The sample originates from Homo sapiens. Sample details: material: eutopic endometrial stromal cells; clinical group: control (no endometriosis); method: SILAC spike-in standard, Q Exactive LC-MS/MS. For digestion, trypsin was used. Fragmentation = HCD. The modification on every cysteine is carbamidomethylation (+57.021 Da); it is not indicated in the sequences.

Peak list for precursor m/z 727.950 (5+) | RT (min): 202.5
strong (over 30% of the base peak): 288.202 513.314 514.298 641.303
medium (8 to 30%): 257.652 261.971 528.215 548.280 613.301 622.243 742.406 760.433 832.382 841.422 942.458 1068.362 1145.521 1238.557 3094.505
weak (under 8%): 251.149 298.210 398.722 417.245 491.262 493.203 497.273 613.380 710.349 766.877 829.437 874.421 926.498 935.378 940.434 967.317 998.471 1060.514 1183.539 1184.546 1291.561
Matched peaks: 288.202 y2; 417.245 y3; 514.298 y4; 257.652 y4²⁺; 742.406 y6; 829.437 y7; 926.498 y8; 528.215 b5; 641.303 b6; 1183.539 b11; 710.349 b13²⁺; 766.877 b14²⁺; 497.273 y4-NH3; 251.149 internal HI; 493.203 internal PHEE; 622.243 internal PHEEE; 1184.546 b11+i
Putative peptide: FGGEHIPNSPFHVLACDPLPHEEEPSEVPQ[Deamidated]LR
Reliability: 0.90
Runners-up: none
Mods: deamidation on Q30 | Chemical formula: C162H239N43O51S | Intensity explained: 56% | Cleavages seen: 11 of 31 | Species: Homo sapiens | Measured neutral mass: 3634.714 Da | Residues the ladder does not order: F1-H5, P7-F11, H12-V13, A15-E24, E27-V28, L31-R32